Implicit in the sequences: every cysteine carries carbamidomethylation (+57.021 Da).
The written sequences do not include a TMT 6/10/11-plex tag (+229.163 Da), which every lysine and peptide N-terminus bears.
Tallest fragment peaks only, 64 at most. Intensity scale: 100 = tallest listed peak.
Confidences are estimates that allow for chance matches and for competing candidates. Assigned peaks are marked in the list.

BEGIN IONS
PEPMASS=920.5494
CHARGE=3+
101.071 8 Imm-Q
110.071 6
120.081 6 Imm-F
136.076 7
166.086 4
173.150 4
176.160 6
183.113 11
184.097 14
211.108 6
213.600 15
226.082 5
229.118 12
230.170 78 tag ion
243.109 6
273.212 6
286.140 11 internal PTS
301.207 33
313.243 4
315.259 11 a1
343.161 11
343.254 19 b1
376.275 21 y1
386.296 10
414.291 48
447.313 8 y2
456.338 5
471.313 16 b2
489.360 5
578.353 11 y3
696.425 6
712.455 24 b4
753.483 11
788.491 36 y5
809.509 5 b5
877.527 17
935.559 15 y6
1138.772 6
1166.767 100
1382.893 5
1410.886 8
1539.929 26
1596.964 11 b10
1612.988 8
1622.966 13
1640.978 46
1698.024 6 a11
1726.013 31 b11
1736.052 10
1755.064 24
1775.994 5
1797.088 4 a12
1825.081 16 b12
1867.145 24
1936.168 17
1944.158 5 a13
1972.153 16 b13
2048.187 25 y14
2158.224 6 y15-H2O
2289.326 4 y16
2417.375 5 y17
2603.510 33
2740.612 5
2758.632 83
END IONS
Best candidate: IQLQPTSIEKEVFPIMAK
Conf.: firm
Explained intensity: 37%
Backbone bonds with an ion: 11 of 17
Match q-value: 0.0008
Protein's organism: Homo sapiens
Residues the ladder does not order: L3-Q4, T6-K10, P14-I15

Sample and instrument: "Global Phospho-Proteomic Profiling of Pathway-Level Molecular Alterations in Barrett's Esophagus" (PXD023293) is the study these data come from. In terms of species, the sample is from Homo sapiens. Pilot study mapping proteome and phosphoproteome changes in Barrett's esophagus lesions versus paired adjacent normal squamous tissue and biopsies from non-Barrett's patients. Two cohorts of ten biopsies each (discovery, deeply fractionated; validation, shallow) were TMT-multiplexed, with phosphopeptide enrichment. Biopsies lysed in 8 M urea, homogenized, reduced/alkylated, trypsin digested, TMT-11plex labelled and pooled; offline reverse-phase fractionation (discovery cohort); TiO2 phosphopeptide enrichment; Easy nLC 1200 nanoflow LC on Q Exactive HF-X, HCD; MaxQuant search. Sample conditions: material: esophageal biopsy; multiplexed: Barrett's esophagus, paired adjacent normal and non-Barrett's control biopsies. The proteins underwent trypsin digestion. Measured on Q Exactive HF-X. Charge deconvolution was applied to those fragments whose charge was readable.